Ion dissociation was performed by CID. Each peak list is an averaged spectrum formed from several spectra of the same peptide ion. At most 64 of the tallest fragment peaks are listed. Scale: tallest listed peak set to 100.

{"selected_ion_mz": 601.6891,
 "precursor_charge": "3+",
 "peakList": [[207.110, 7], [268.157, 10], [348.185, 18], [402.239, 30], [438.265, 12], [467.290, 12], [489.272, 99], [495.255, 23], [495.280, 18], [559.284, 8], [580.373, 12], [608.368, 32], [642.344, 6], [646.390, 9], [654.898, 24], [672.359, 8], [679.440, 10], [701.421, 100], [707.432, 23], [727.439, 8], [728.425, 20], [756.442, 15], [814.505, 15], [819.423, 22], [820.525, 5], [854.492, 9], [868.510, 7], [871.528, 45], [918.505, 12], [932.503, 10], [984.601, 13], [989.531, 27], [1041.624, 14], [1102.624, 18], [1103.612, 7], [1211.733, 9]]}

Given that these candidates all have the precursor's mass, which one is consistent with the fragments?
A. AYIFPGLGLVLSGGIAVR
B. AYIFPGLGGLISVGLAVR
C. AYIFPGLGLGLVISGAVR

Option C: AYIFPGLGLGLVISGAVR. Ion matches (b and y): 10 for A, 12 for B and 16 for C.

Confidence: 99%
Peak assignments: 701.42 = y7; 489.27 = y5; 871.53 = y9; 402.24 = y4; 989.53 = b10; 654.90 = y14^2; 495.26 = b4; 819.42 = b8; 728.43 = y15^2; 348.19 = b3; 1102.62 = b11; 495.28 = internal PGLGLG; 814.51 = y8; 1041.62 = y11; 984.60 = y10; 438.27 = internal PGLGL; 932.50 = b9; 268.16 = internal PGL; 854.49 = y9-NH3; 646.39 = y14-NH3^2; 1211.73 = y13; 207.11 = a2; 1103.61 = b11+i